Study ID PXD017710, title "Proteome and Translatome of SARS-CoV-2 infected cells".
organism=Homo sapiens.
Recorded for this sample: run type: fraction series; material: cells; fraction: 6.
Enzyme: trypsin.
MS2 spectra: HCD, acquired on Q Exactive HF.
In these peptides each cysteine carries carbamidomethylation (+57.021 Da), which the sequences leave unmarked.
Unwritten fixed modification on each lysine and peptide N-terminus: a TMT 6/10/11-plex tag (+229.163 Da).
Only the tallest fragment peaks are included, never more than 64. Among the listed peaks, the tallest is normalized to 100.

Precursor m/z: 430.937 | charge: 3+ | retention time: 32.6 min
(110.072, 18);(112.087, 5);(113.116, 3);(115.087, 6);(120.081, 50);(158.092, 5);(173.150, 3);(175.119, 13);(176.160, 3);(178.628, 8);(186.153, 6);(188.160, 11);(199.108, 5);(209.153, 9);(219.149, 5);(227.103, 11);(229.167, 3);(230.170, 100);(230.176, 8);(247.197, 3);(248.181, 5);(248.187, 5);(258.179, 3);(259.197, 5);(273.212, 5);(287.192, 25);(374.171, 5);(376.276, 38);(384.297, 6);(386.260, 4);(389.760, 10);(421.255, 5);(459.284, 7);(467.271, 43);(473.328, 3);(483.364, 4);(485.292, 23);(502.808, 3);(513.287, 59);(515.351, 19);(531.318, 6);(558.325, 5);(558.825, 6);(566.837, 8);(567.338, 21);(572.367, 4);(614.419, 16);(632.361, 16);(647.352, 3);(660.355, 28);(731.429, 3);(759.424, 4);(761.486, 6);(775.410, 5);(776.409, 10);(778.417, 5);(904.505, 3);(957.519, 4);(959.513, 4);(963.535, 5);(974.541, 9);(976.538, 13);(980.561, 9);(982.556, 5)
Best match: GPEFVRK 0.99
Monoisotopic mass: 1289.7862 Da
Share of listed intensity explained: 55%
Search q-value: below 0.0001
Source protein: Serrate RNA effector molecule homolog (SRRT, Q9BXP5)
Protein's organism: Homo sapiens
Residues whose order the peaks leave open: P2-E3
Annotated peaks: {"y(1)": 376.28, "y(4)²⁺": 389.76, "y(6)²⁺": 502.81, "b(1)": 287.19, "b(3)": 513.29, "b(4)": 660.36, "b(5)": 759.42, "y(2)-NH3": 515.35, "y(2)-NH3²⁺": 258.18, "y(3)-NH3": 614.42, "y(4)-NH3": 761.49, "a(1)": 259.20, "a(3)": 485.29, "a(4)": 632.36, "a(5)": 731.43, "int(PEF)": 374.17, "imm R-NH3": 112.09, "imm F": 120.08, "whole tag": 230.17}